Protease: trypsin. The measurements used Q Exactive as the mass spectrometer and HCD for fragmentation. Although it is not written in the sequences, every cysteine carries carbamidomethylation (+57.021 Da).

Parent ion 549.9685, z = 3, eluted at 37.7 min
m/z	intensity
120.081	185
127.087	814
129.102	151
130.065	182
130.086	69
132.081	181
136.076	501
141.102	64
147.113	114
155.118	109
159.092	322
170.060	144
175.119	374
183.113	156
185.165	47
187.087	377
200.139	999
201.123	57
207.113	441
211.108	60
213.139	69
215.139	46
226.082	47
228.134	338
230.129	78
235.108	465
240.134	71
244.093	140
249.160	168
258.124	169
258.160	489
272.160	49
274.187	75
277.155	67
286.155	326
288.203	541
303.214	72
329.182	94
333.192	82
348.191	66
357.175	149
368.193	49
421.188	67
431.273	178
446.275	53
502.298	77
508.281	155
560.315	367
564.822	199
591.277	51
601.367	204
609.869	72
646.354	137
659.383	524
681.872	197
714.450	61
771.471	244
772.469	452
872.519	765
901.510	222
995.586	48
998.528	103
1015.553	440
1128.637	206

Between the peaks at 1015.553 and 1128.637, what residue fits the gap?
Subtraction gives 113.084, which matches the residue mass of leucine or isoleucine (L/I) (113.084).

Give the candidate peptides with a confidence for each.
{"VWAYLNELVEQKR": "98%"}

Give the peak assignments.
136.076 → immonium Y
159.092 → immonium W
175.119 → y1
258.160 → a2
286.155 → b2
303.214 → y2
348.191 → int. AYL
357.175 → int. LNE
421.188 → int. WAY
431.273 → y3
508.281 → y8^2+
560.315 → y4
564.822 → y9^2+
646.354 → y10^2+
659.383 → y5
681.872 → y11^2+
772.469 → y6
901.510 → y7
998.528 → y8-NH3
1015.553 → y8
1128.637 → y9
Likely also present: NITGIVVDLR, charge 2, m/z 550.33; its peaks: b2 228.134, y2 288.203, b3 329.182, y4 502.298, y5 601.367, y6 714.450, y7 771.471, y8 872.519